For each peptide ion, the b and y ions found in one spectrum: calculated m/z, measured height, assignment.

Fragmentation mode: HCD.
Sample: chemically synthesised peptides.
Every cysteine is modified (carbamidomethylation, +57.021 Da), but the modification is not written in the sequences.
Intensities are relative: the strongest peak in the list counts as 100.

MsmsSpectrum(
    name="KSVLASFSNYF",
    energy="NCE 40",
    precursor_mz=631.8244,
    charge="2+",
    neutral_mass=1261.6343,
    mz=[166.086,216.134,315.203,329.150,410.732,428.287,499.324,586.356,733.424,820.456,934.499,1097.563],
    rel=[100,10,15,31,2,19,29,24,13,8,19,2],
    ann=["y1","b2","b3","y2","b8 2+","b4","b5","b6","b7","b8","b9","b10"]
)

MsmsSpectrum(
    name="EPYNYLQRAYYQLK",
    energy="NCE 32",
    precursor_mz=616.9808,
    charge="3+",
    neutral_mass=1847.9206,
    mz=[147.113,260.197,388.255,471.264,535.293,551.319,591.835,673.367,714.382,730.388,785.419,811.920,1069.579],
    rel=[27,24,3,27,52,19,94,90,9,100,11,65,3],
    ann=["y1","y2","y3","y7 2+","y8 2+","y4","y9 2+","y10 2+","y5","y11 2+","y6","y12 2+","y8"]
)

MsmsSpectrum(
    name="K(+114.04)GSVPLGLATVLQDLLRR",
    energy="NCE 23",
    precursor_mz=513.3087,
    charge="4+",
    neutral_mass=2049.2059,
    mz=[292.164,348.706,371.896,377.216,387.199,395.575,400.741,433.270,433.758,452.277,457.283,469.277,486.267,506.817,519.801,522.323,557.341,583.320,592.859,649.401,677.912,696.404,734.454,753.425,782.980,866.509],
    rel=[24,5,2,9,4,2,2,5,16,5,15,10,36,15,3,26,58,14,85,15,100,11,10,40,12,5],
    ann=["b5 2+","b6 2+","y9 3+","b7 2+","b3","y10 3+","y6 2+","y11 3+","b8 2+","y12 3+","y7 2+","b9 2+","b4","y8 2+","b10 2+","y14 3+","y9 2+","b5","y10 2+","y11 2+","y12 2+","b6","y13 2+","b7","y14 2+","b8"]
)

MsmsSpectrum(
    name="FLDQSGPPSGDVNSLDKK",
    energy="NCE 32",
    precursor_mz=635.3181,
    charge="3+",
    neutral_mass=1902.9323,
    mz=[147.113,261.160,275.208,376.187,390.235,402.235,488.259,503.319,504.245,531.775,580.301,590.351,591.277,628.828,648.299,657.338,700.854,704.394,745.352,764.884,803.462,822.397,878.939,918.489,975.511,1062.543,1101.485,1159.595,1256.648,1313.670,1400.702],
    rel=[9,36,32,17,11,3,4,4,6,2,16,9,3,100,12,40,43,18,2,9,11,47,9,4,15,14,3,42,12,6,5],
    ann=["y1","b2","y2","b3","y3","y7 2+","y9 2+","y4","b4","y10 2+","y11 2+","y5","b5","y12 2+","b6","y13 2+","y14 2+","y6","b7","y15 2+","y7","y16 2+","y17 2+","y8","y9","y10","b11","y11","y12","y13","y14"]
)

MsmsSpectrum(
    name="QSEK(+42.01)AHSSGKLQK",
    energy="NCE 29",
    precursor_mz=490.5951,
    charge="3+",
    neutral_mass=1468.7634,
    mz=[147.113,216.098,275.171,330.706,345.140,374.222,388.255,442.751,478.270,563.322,573.372,627.844,660.404,662.336,671.360,747.436],
    rel=[26,4,6,4,5,13,16,47,100,86,7,64,26,24,64,62],
    ann=["y1","b2","y2","y6 2+","b3","y7 2+","y3","y8 2+","y9 2+","y10 2+","y5","y11 2+","y6","b12 2+","y12 2+","y7"]
)

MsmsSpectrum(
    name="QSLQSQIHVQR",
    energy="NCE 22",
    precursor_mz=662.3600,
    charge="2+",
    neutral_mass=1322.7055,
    mz=[303.178,539.305,867.480,995.538],
    rel=[50,100,50,50],
    ann=["y2","y4","y7","y8"]
)

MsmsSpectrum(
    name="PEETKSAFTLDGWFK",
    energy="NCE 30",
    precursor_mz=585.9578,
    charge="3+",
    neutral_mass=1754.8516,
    mz=[147.113,227.103,293.148,294.181,336.664,356.145,372.182,383.200,433.724,445.716,457.193,480.261,496.240,537.282,552.782,586.293,610.296,650.340,652.309,672.320,700.864,743.357,765.393,829.907,866.441,890.425,991.473,1013.509,1084.546,1171.578,1276.606],
    rel=[25,26,1,25,1,13,11,2,2,7,10,5,7,35,5,100,10,7,49,2,11,4,73,43,54,7,6,21,11,20,2],
    ann=["y1","b2","b5 2+","y2","b6 2+","b3","b7 2+","y6 2+","y7 2+","b8 2+","b4","y3","b9 2+","y4","b10 2+","y10 2+","b11 2+","y11 2+","y5","b6","y12 2+","b7","y6","y14 2+","y7","b8","b9","y8","y9","y10","b12"]
)

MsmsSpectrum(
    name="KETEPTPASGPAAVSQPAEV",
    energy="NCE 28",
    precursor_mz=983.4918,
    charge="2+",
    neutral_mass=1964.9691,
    mz=[247.129,318.166,415.219,488.235,543.277,583.788,619.307,630.309,668.841,686.336,712.357,729.378,776.386,824.912,854.425,860.431,924.952,941.457,968.505,998.479,1025.526,1166.569,1237.606,1280.648,1336.674,1423.706,1551.765],
    rel=[5,2,100,8,5,5,10,4,11,17,6,2,8,5,6,5,7,7,2,4,3,5,8,3,16,5,14],
    ann=["y2","y3","y4","b4","y5","b12 2+","b13 2+","y6","b14 2+","b6","b15 2+","y7","b16 2+","b17 2+","b8","b18 2+","b19 2+","b9","y10","b10","y11","b12","b13","y14","b14","b15","b16"]
)

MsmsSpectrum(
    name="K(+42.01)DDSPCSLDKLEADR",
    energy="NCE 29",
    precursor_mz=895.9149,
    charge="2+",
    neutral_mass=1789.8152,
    mz=[175.119,286.140,290.146,361.183,401.167,488.199,490.226,603.310,603.793,652.319,695.835,731.405,745.282,753.349,810.862,832.314,846.432,959.516,1046.548,1060.425,1206.578,1301.604,1303.631,1390.663,1430.647,1505.690,1616.711],
    rel=[34,37,7,25,36,34,26,22,13,80,88,50,5,67,21,5,37,21,26,6,20,5,100,16,4,16,6],
    ann=["y1","b2","y2","y3","b3","b4","y4","y5","y10 2+","y11 2+","y12 2+","y6","b6","y13 2+","y14 2+","b7","y7","y8","y9","b9","y10","b11","y11","y12","b12","y13","b14"]
)

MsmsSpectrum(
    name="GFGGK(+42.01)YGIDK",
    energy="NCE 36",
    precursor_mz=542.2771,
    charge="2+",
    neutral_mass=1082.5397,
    mz=[147.113,205.097,262.140,319.140,375.224,383.211,411.721,432.245,440.232,489.246,513.766,595.309,765.414,822.436,879.457],
    rel=[24,42,59,2,15,8,4,72,3,2,2,82,13,22,100],
    ann=["y1","b2","y2","b4","y3","y6 2+","y7 2+","y4","y8 2+","b5","y9 2+","y5","y6","y7","y8"]
)

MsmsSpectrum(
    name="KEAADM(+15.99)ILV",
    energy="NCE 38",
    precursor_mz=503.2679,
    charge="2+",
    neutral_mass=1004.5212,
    mz=[118.086,231.170,258.145,329.182,331.644,400.219,515.246,662.281,775.365,888.450],
    rel=[27,31,5,10,25,14,82,100,50,2],
    ann=["y1","y2","b2","b3","b6 2+","b4","b5","b6","b7","b8"]
)